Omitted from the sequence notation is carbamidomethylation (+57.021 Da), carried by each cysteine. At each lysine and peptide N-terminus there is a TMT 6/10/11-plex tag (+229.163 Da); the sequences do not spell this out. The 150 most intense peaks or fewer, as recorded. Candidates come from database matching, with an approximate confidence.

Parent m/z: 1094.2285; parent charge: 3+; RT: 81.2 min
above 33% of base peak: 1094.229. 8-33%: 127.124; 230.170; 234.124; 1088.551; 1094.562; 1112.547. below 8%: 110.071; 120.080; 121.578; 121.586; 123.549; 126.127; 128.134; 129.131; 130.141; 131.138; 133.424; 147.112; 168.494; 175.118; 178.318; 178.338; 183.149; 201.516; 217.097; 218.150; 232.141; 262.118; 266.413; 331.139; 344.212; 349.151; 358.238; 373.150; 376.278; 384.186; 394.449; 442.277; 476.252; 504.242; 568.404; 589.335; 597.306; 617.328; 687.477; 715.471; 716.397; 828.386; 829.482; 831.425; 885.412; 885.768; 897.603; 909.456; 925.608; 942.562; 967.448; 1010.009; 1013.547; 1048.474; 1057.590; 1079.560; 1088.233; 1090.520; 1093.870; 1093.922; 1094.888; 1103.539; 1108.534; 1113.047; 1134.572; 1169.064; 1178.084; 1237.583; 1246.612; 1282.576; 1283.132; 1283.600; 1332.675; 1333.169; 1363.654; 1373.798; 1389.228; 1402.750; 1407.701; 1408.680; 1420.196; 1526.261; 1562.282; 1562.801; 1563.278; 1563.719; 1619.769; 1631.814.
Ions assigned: 110.071 -> imm(H) | 126.127 -> reporter | 127.124 -> reporter | 128.134 -> reporter | 129.131 -> reporter | 130.141 -> reporter | 131.138 -> reporter | 175.118 -> y1 | 230.170 -> tag ion | 232.141 -> y2 | 344.212 -> b1 | 442.277 -> y4 | 476.252 -> a2 | 504.242 -> b2 | 589.335 -> a3 | 617.328 -> b3 | 716.397 -> b4 | 829.482 -> b5 | 942.562 -> b6 | 1010.009 -> y16-NH3²⁺ | 1013.547 -> y9 | 1057.590 -> b7 | 1088.233 -> precursor-H2O³⁺ | 1088.551 -> precursor-NH3³⁺ | 1094.229 -> precursor³⁺ | 1094.562 -> precursor³⁺+i | 1094.888 -> precursor³⁺+2i | 1103.539 -> y18-H2O²⁺ | 1112.547 -> y18²⁺ | 1113.047 -> y18²⁺+i | 1134.572 -> b16²⁺ | 1169.064 -> b17-H2O²⁺ | 1178.084 -> b17²⁺ | 1237.583 -> b18-H2O²⁺ | 1246.612 -> b18²⁺ | 1283.132 -> y21²⁺ | 1332.675 -> y22²⁺ | 1333.169 -> y22²⁺+i | 1363.654 -> b20²⁺ | 1389.228 -> y23²⁺ | 1420.196 -> b21²⁺ | 1619.769 -> y13
Peptide candidates:
1) NCIVLIDSTPYRQWYESHYALPLGR, probability 0.99
Mods: only the fixed ones
Formula: C147[13C]4H227N38[15N]O41S
Monoisotopic mass: 3279.6702 Da
Error: -2.0 ppm
Explained intensity: 68%
Backbone bonds with an ion: 15 of 24
Protein's organism: Homo sapiens

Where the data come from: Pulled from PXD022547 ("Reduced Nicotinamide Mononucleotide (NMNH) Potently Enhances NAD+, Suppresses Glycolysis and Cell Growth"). Derived from Homo sapiens. Experimental condition: material: cultured cells. The proteins were cleaved with trypsin. MS2 spectra: HCD, acquired on Orbitrap Fusion Lumos.